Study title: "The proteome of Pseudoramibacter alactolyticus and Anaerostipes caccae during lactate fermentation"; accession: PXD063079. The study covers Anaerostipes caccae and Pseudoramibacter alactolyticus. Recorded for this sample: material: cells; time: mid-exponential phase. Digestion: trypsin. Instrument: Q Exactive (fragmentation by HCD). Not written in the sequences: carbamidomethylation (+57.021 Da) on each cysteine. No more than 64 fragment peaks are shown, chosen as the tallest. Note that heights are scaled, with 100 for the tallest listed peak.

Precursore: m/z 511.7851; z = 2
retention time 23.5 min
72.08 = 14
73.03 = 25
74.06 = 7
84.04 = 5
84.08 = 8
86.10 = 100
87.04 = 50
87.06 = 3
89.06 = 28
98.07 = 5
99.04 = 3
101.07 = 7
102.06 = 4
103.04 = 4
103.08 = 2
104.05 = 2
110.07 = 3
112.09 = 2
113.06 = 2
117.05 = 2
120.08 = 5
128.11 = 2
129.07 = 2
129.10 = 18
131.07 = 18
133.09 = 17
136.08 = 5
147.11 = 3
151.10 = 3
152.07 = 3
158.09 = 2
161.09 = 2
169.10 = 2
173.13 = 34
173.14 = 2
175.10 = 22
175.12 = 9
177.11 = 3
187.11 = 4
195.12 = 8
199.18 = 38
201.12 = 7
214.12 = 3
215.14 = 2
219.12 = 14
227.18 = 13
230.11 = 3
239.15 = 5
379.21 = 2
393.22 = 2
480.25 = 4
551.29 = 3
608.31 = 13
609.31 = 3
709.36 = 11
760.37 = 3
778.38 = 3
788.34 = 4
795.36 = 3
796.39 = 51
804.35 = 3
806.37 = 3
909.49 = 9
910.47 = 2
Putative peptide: ILSTGATFGR (confidence 0.99)
Formula: C45H75N13O14 | Theoretical neutral mass: 1021.5556 Da | Precursor error: +0.0 ppm | Intensity explained: 49% | Backbone bonds with an ion: 6 of 9 | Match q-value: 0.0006 | Precursor neutral mass: 1021.556 Da
Labelled peaks:
175.12,y1
379.21,y3
480.25,y4
608.31,y6
709.36,y7
796.39,y8
227.18,b2
158.09,y1-NH3
778.38,y8-H2O
199.18,a2
101.07,int(GA-CO)
129.07,int(GA)
173.13,int(LS-CO)
201.12,int(LS)
230.11,int(TGA)
74.06,immonium T
86.10,immonium L/I
112.09,immonium R-NH3
120.08,immonium F